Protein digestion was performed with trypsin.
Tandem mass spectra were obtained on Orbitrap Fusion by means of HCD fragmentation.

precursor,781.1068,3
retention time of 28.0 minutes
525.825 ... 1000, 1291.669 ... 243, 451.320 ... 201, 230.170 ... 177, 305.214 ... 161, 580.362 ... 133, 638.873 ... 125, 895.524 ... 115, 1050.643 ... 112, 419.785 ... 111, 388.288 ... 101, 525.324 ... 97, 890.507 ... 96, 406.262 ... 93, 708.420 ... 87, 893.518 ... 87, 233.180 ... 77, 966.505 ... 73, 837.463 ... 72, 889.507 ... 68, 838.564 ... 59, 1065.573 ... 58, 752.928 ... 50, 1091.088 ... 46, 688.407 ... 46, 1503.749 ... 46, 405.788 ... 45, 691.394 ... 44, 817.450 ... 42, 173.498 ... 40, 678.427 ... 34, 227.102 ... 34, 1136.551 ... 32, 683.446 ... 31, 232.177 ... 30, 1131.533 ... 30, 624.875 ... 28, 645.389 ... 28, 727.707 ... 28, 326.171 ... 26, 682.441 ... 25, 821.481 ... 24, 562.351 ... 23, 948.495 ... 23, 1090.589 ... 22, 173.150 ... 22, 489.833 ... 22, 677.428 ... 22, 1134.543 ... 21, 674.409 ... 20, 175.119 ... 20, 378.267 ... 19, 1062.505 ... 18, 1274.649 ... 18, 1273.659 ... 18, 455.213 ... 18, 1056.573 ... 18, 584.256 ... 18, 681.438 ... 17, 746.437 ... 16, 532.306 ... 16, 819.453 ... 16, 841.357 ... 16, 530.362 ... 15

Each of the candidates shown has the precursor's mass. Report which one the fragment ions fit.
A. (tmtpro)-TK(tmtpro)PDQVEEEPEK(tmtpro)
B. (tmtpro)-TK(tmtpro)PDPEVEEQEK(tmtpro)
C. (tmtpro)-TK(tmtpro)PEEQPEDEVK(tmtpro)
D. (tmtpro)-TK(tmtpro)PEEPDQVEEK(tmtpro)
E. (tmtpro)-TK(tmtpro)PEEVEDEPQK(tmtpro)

(tmtpro)-TK(tmtpro)PDPEVEEQEK(tmtpro), candidate B. Matched b and y ions stand at 10 for A, 17 for B, 5 for C, 6 for D and 5 for E.

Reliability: near certain
Peak annotations: 451.320 = y1+; 580.362 = y2+; 708.420 = y3+; 837.463 = y4+; 966.505 = y5+; 1065.573 = y6+; 1291.669 = y8+; 1503.749 = y10+; 406.262 = b1+; 838.564 = b2+; 419.785 = b2++; 1050.643 = b4+; 525.825 = b4++; 638.873 = b6++; 688.407 = b7++; 752.928 = b8++; 817.450 = b9++; 562.351 = y2-H2O+; 691.394 = y3-NH3+; 819.453 = y4-H2O+; 948.495 = y5-H2O+; 1273.659 = y8-H2O+; 1274.649 = y8-NH3+; 378.267 = a1+; 227.102 = internal-PE; 326.171 = internal-PEV; 455.213 = internal-PEVE; 530.362 = internal-K(tmtpro)P; 584.256 = internal-PEVEE; 645.389 = internal-K(tmtpro)PD; 305.214 = cleaved tag